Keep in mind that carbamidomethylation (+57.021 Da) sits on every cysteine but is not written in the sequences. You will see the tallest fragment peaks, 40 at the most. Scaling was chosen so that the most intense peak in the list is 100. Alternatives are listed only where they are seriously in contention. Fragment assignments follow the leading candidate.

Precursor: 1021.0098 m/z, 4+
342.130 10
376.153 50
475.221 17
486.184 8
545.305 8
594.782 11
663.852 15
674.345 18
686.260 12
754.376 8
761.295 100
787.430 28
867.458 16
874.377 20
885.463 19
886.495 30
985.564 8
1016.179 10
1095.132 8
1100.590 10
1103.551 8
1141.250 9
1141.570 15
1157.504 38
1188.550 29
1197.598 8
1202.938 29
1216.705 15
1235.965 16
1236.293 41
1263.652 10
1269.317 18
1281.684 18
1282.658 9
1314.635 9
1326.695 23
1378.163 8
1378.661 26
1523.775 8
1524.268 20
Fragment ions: PED internal at 342.130, b3 at 376.153, b4 at 475.221, y4 at 545.305, y11²⁺ at 663.852, y5 at 674.345, y6 at 787.430, y7 at 886.495, y8 at 985.564, y26³⁺ at 1016.179, y9 at 1100.590, y28³⁺ at 1103.551, y29³⁺ at 1141.250, y19-NH3²⁺ at 1141.570, y31³⁺ at 1202.938, y32³⁺ at 1235.965, y32³⁺+i at 1236.293, y11 at 1326.695, b24²⁺ at 1378.163, y26²⁺ at 1523.775, y26²⁺+i at 1524.268
Proposed peptide: M(ox)EVVGQLFDPTLHEAVLREESTEQPEDVVIEELQR
P(correct): 0.90
PTMs: oxidation on M1
Precursor error: +2.5 ppm
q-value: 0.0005
Neutral mass: 4080.010 Da
Another precursor seems to contribute: SIAEAVGSGLPWLPGSEDAEG/2 at m/z 1021.49, with y8 at 761.295, y9 at 874.377, b10 at 885.463, y11 at 1157.504, b13 at 1281.684

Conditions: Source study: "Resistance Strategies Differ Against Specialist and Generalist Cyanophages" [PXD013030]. Conditions of this sample: organism: Synechococcus; treatment: cyanophage infection. Digestion of the proteins employed trypsin. The measurements used Q Exactive as the mass spectrometer and HCD for fragmentation.